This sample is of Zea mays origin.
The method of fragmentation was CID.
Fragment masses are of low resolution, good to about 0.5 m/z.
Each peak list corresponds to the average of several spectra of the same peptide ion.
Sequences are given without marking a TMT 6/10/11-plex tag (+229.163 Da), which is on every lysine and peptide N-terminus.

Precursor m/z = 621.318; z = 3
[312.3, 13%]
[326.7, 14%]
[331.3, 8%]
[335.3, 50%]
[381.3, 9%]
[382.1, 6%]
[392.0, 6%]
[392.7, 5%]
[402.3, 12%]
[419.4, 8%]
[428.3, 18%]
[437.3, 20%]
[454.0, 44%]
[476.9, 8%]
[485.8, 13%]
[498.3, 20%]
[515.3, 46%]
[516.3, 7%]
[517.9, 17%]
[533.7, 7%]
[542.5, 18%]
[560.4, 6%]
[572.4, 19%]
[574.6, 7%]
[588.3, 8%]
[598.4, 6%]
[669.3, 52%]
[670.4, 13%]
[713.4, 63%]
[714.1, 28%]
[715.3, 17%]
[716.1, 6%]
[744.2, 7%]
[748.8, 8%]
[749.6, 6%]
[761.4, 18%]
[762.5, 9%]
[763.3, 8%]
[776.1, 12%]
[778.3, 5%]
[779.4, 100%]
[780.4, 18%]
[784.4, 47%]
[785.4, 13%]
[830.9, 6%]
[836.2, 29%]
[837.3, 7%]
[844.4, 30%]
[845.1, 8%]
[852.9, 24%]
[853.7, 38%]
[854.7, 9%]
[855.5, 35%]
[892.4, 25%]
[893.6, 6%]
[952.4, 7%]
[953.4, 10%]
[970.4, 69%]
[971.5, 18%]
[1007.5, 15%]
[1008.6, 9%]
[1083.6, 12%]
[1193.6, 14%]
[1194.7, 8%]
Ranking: {"TALTYIDADGNWHR": 0.99}
Elemental formula: C80[13C]4H125N22[15N]O25
Matched intensity: 64%
Backbone bonds with an ion: 11 of 13
Stretches of unproven order: T4-Y5, G10-N11
Peak annotations:
[312.3, 13%] <y2+>
[326.7, 14%] <unassigned>
[331.3, 8%] <b1+>
[335.3, 50%] <y5++>
[381.3, 9%] <unassigned>
[382.1, 6%] <unassigned>
[392.0, 6%] <unassigned>
[392.7, 5%] <unassigned>
[402.3, 12%] <b2+>
[419.4, 8%] <y7-H2O++>
[428.3, 18%] <y7++>
[437.3, 20%] <unassigned>
[454.0, 44%] <unassigned>
[476.9, 8%] <y8-H2O++>
[485.8, 13%] <y8++>
[498.3, 20%] <y3+>
[515.3, 46%] <b3+>
[516.3, 7%] <b3+ iso1>
[517.9, 17%] <unassigned>
[533.7, 7%] <unassigned>
[542.5, 18%] <y9++>
[560.4, 6%] <unassigned>
[572.4, 19%] <unassigned>
[574.6, 7%] <unassigned>
[588.3, 8%] <b9-H2O++ or a4+>
[598.4, 6%] <b4-H2O+>
[669.3, 52%] <y5+>
[670.4, 13%] <y5+ iso1>
[713.4, 63%] <unassigned>
[714.1, 28%] <unassigned>
[715.3, 17%] <unassigned>
[716.1, 6%] <unassigned>
[744.2, 7%] <unassigned>
[748.8, 8%] <unassigned>
[749.6, 6%] <unassigned>
[761.4, 18%] <b5-H2O+>
[762.5, 9%] <b5-H2O+ iso1>
[763.3, 8%] <unassigned>
[776.1, 12%] <b12++>
[778.3, 5%] <unassigned>
[779.4, 100%] <b5+>
[780.4, 18%] <b5+ iso1>
[784.4, 47%] <y6+>
[785.4, 13%] <y6+ iso1>
[830.9, 6%] <unassigned>
[836.2, 29%] <unassigned>
[837.3, 7%] <unassigned>
[844.4, 30%] <b13++>
[845.1, 8%] <unassigned>
[852.9, 24%] <unassigned>
[853.7, 38%] <unassigned>
[854.7, 9%] <unassigned>
[855.5, 35%] <y7+>
[892.4, 25%] <b6+>
[893.6, 6%] <unassigned>
[952.4, 7%] <y8-H2O+>
[953.4, 10%] <y8-NH3+>
[970.4, 69%] <y8+>
[971.5, 18%] <y8+ iso1>
[1007.5, 15%] <b7+>
[1008.6, 9%] <b7+ iso1>
[1083.6, 12%] <y9+>
[1193.6, 14%] <b9+>
[1194.7, 8%] <b9+ iso1>